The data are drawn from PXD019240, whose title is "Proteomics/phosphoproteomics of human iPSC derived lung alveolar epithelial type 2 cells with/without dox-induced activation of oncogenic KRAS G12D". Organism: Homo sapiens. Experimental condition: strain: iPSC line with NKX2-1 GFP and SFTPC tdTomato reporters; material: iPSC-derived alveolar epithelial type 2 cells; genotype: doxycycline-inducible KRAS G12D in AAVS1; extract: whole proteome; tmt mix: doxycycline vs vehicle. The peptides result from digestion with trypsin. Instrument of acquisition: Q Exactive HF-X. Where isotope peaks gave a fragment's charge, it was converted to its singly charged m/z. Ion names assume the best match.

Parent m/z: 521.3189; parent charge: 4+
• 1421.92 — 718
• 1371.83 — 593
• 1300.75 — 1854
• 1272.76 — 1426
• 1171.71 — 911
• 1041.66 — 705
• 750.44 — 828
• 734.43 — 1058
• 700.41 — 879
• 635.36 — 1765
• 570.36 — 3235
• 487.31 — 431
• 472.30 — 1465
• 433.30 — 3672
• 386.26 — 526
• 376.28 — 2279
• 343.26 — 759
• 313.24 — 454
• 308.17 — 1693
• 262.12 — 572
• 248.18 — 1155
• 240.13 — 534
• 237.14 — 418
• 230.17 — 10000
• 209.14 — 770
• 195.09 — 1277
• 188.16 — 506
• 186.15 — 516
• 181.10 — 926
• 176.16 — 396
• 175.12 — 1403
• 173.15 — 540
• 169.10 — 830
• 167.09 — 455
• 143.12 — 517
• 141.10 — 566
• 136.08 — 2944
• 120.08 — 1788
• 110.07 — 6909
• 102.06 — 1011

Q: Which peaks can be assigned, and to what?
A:
imm. E	102.06
imm. H	110.07
intact tag	230.17
LHG internal	308.17
b1	343.26
y1	376.28
y2	433.30
b2	472.30
y3	570.36
b4	700.41
b6	1171.71
a7	1272.76
b7	1300.75

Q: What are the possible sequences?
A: [+229.1629]-IEVENK[+229.1629]EVLHGK[+229.1629] (0.99)

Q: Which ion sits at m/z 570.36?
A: The peak at m/z 570.36 is y3: the last 3 residues (HGK), charge 1+.

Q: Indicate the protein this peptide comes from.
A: Protein mono-ADP-ribosyltransferase PARP14 (PARP14, Q460N5), residues 601 to 612.

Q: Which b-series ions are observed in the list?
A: b1, b2, b4, b6 and b7.

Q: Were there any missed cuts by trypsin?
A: 1 in total, after K6.